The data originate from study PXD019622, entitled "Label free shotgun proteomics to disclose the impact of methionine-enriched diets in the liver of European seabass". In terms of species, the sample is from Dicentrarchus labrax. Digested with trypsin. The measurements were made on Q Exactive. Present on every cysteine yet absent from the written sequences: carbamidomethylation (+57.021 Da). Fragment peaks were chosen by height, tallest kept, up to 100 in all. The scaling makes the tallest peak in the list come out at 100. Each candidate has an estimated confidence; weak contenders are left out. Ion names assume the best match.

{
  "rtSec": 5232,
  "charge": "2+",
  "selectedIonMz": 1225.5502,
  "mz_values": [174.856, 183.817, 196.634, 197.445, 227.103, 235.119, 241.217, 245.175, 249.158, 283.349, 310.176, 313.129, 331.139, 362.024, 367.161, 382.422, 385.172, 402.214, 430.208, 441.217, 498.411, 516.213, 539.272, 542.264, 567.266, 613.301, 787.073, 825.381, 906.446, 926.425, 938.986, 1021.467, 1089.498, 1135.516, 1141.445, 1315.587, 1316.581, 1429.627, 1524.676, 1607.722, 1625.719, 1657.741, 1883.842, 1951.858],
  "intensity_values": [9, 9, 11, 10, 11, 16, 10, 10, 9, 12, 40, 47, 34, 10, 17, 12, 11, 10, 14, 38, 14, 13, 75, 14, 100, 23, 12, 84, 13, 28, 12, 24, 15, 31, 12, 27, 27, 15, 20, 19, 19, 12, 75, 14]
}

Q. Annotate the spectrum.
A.
* 567.266 = b5
* 825.381 = y7
* 539.272 = a5
* 1883.842 = y16
* 313.129 = b3-H2O
* 310.176 = y2
* 441.217 = y3
* 331.139 = b3
* 1135.516 = b10
* 926.425 = y8
* 1316.581 = y11 isotope
* 1315.587 = y11
* 1021.467 = b9
* 613.301 = y5
* 1524.676 = b13
* 1607.722 = b14-H2O
* 1625.719 = b14
* 235.119 = int. HP
* 1429.627 = y12
* 1089.498 = y9
* 542.264 = y4
* 430.208 = b4
* 906.446 = b8
* 516.213 = int. PDATM
* 1657.741 = y14
* 227.103 = int. PE
* 385.172 = int. TPDA
* 402.214 = a4

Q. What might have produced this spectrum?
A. GSWVHPEIDNPEYTPDATMYK (firm)

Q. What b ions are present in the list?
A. b3, b4, b5, b8, b9, b10, b13 and b14.

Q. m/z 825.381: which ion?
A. The peak at m/z 825.381 is y7: the last 7 residues (PDATMYK), charge 1+.

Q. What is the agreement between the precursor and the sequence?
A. The calculated m/z is 1225.5521, so the error is -1.5 ppm.

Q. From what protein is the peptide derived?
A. Calreticulin (LOC127350813, A0A8C4GYM3), residues 289 to 309; it is shared, with other genes numbering 1.